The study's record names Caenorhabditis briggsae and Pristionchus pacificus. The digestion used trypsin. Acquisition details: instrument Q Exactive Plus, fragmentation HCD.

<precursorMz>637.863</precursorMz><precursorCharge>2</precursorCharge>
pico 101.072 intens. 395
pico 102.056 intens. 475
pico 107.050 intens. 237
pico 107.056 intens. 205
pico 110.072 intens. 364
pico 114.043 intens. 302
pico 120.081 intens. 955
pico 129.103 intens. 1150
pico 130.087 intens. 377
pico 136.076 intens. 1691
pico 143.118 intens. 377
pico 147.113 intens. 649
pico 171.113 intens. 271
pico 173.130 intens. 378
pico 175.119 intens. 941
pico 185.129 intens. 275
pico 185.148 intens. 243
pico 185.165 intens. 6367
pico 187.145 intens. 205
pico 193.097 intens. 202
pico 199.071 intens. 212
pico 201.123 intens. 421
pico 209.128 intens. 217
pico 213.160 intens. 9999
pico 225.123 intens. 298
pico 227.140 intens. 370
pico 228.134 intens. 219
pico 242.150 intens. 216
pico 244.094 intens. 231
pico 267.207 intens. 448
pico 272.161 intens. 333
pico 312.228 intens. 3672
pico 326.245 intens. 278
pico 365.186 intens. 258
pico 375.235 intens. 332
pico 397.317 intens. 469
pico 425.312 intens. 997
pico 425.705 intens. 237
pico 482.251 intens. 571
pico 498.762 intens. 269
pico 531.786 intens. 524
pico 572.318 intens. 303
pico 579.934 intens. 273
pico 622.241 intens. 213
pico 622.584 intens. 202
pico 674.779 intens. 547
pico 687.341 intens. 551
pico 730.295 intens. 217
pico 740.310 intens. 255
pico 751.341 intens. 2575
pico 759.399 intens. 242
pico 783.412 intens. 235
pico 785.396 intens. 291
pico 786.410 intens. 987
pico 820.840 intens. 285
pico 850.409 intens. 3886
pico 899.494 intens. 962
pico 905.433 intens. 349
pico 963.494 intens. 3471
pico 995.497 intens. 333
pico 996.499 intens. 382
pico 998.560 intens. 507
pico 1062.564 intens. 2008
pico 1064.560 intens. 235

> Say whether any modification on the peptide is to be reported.
Yes. Modification entry: oxidation on M8.

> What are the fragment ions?
173.130 int SI-CO, 175.119 y1, 185.165 a2, 201.123 int SI, 213.160 b2, 312.228 b3, 326.245 int LVL, 375.235 y3, 397.317 a4, 425.312 b4, 425.705 y7 2+, 482.251 y8 2+, 531.786 y9 2+, 572.318 y5-CH4SO, 687.341 y6-CH4SO, 751.341 y6, 786.410 y7-CH4SO, 850.409 y7, 899.494 y8-CH4SO, 963.494 y8, 998.560 y9-CH4SO, 1062.564 y9

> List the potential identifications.
VLVLVDNM(+15.99)SIR, probable, 95%